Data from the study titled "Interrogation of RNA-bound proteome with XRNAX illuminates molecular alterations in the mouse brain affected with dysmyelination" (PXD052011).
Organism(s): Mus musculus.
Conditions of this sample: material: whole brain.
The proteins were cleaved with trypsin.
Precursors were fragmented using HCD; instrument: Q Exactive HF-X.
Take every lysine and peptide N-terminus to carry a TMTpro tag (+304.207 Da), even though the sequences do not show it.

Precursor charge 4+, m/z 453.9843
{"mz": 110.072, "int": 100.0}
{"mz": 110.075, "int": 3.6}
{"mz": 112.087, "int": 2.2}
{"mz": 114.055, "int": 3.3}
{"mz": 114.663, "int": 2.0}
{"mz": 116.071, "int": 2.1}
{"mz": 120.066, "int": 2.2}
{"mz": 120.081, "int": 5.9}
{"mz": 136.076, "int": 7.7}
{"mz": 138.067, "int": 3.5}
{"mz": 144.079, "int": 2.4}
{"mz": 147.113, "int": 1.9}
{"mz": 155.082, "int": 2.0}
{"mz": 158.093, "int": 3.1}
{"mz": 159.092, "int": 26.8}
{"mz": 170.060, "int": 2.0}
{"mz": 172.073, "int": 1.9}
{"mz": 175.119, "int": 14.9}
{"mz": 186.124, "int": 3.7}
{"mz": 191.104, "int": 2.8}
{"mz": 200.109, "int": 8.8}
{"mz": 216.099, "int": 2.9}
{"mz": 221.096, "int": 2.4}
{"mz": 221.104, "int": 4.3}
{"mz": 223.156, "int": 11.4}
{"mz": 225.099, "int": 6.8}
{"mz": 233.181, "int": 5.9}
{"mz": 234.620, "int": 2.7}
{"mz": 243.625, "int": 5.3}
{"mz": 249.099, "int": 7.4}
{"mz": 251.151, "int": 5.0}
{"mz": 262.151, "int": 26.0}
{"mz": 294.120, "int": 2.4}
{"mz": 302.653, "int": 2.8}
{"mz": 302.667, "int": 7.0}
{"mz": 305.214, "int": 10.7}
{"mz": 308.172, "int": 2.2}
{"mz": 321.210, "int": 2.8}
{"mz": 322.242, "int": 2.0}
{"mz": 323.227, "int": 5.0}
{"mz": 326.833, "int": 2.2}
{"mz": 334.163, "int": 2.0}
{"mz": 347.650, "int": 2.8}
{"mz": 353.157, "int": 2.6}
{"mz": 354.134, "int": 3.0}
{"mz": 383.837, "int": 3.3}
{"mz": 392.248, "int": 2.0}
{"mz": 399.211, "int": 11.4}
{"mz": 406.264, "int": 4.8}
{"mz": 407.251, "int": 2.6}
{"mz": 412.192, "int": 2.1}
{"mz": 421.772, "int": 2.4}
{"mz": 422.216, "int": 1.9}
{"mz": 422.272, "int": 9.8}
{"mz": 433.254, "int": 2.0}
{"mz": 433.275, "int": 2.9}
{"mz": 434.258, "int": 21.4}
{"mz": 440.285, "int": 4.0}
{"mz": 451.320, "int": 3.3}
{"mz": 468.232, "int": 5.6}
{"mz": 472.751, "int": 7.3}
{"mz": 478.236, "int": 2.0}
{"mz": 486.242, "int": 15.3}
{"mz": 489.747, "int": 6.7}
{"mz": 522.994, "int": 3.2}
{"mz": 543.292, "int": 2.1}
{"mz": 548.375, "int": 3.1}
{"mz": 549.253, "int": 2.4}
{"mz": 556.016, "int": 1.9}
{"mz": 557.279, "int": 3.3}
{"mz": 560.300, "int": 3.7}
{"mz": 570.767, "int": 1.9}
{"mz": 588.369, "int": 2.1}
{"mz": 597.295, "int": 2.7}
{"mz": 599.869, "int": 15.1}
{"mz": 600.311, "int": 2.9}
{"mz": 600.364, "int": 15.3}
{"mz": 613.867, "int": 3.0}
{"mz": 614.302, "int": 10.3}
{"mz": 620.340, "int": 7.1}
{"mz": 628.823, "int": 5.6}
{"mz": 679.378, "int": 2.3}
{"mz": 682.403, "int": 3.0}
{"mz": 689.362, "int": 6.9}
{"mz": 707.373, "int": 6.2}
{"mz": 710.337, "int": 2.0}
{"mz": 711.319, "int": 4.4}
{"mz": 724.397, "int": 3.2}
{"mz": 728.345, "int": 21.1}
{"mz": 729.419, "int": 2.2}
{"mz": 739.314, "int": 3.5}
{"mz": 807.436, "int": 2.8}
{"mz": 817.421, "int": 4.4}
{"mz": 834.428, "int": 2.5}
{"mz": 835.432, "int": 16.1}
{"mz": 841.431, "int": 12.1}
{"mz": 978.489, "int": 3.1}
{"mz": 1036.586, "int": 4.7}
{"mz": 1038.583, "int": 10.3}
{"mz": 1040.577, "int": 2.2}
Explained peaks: 110.07 is imm. H; 159.09 is imm. W; 262.15 is y2; 434.26 is b1; 728.35 is y7; 835.43 is b4; 486.24 is y4; 175.12 is y1; 841.43 is y8; 399.21 is y3; 223.16 is int. HI-CO; 305.21 is cleaved tag; 614.30 is y6; 200.11 is y3^2; 620.34 is b2; 689.36 is b3-H2O; 225.10 is int. SH; 489.75 is y9^2; 707.37 is b3; 468.23 is y4-H2O; 628.82 is b8^2; 243.63 is y4^2; 251.15 is int. HI; 406.26 is a1; 711.32 is y7-NH3; 817.42 is b4-H2O; 557.28 is y5; 978.49 is y9; 158.09 is y1-NH3; 600.31 is b7^2; 216.10 is int. SQ; 807.44 is a4; 191.10 is y3-H2O^2; 234.62 is y4-H2O^2; 597.30 is y11^2; 353.16 is int. SQH; 144.08 is int. NG-CO; 679.38 is a3; 112.09 is imm. R-NH3; 326.83 is y9^3; 543.29 is b6^2; 710.34 is y7-H2O; 478.24 is b5-NH3^2; 422.22 is int. HING; 172.07 is int. NG
Likeliest peptide: EWSQHINGASHSR
How sure: almost certain
Modifications: only the fixed ones; Calculated monoisotopic mass: 1811.8988 Da; Precursor mass error: +5.1 ppm; Share of listed intensity explained: 66%; Bonds covered: 12 of 12; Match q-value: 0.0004; From protein: Matrin-3 (Matr3, Q8K310); Position in protein: 305-317; Organism: Mus musculus; Order not fixed by the main ion series: none